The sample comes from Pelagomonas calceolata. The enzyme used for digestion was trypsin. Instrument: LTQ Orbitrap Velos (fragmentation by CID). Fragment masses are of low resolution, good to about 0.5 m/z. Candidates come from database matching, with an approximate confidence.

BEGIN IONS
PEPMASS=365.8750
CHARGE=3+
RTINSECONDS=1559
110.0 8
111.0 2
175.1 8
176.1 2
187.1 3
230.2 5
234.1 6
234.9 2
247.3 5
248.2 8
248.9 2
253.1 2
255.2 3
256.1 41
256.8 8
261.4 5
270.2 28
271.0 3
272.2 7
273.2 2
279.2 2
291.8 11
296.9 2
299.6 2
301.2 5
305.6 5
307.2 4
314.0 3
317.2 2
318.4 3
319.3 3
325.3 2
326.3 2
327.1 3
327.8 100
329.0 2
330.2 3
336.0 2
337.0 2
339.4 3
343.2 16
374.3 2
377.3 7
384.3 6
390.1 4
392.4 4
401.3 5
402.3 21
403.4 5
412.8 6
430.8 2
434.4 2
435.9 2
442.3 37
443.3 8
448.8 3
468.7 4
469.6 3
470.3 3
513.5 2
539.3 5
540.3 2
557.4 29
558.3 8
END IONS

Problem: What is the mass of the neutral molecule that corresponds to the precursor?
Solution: The m/z less the proton mass (1.00728), all multiplied by 3, is 1094.603 Da.

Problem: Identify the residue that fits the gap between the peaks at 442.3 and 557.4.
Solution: The two peaks differ by 115.1; this matches aspartate (D), residue mass 115.0.

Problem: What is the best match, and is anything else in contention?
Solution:
1. [TMT6plex]-ATHDVAPR (99%)

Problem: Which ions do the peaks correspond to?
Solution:
m/z 175.1: y1+
m/z 272.2: y2+
m/z 343.2: y3+
m/z 442.3: y4+
m/z 557.4: y5+
m/z 301.2: b1+
m/z 402.3: b2+
m/z 327.8: b4++
m/z 384.3: b2-H2O+
m/z 270.2: b3++ or y5-H2O++
m/z 110.0: Imm-H
m/z 403.4: b2+ isotope
m/z 443.3: y4+ isotope
m/z 558.3: y5+ isotope

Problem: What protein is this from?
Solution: histidine kinase (PCAL00307_LOCUS1570, A0A7S4E2D3), residues 120 to 127.

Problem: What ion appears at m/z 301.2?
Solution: m/z 301.2 corresponds to b1+, i.e. the first residue (A), charge 1+.

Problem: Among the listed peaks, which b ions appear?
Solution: b1, b2 and b4.

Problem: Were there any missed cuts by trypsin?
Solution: Zero missed sites.